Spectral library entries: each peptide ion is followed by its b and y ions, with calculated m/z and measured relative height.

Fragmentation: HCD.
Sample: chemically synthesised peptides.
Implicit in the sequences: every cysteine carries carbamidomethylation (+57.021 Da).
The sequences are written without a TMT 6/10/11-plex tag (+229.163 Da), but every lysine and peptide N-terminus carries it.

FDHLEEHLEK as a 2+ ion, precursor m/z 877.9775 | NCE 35
```
• 376.276 68 = y1
• 377.239 7 = b1
• 492.266 100 = b2
• 505.318 37 = y2
• 569.280 5 = b7 2+
• 618.402 29 = y3
• 629.324 36 = b3
• 632.348 7 = y8 2+
• 690.343 5 = b9 2+
• 742.409 24 = b4
• 755.461 31 = y4
• 871.451 30 = b5
• 884.504 30 = y5
• 1000.494 30 = b6
• 1013.547 29 = y6
• 1126.631 22 = y7
• 1137.553 29 = b7
• 1250.637 14 = b8
• 1263.689 46 = y8
• 1378.716 21 = y9
• 1379.679 24 = b9
```

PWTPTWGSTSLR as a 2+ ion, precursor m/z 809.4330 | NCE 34
```
• 175.119 55 = y1
• 288.203 7 = y2
• 327.223 5 = b1
• 375.235 4 = y3
• 476.283 6 = y4
• 513.302 62 = b2
• 563.315 6 = y5
• 614.350 100 = b3
• 620.336 10 = y6
• 806.416 12 = y7
• 812.450 26 = b5
• 998.530 12 = b6
• 1004.516 98 = y9
• 1055.551 8 = b7
• 1105.564 24 = y10
• 1142.583 5 = b8
• 1243.631 7 = b9
• 1291.643 11 = y11
• 1330.663 6 = b10
• 1443.747 5 = b11
```

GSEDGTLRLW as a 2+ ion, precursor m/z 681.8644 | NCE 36
```
• 205.097 13 = y1
• 287.192 8 = b1
• 318.181 10 = y2
• 374.224 7 = b2
• 474.282 5 = y3
• 503.266 14 = b3
• 523.277 72 = b8 2+
• 579.819 11 = b9 2+
• 587.366 5 = y4
• 618.293 86 = b4
• 675.315 17 = b5
• 688.414 2 = y5
• 745.436 100 = y6
• 776.362 49 = b6
• 860.462 13 = y7
• 889.446 16 = b7
• 989.505 4 = y8
• 1076.537 5 = y9
```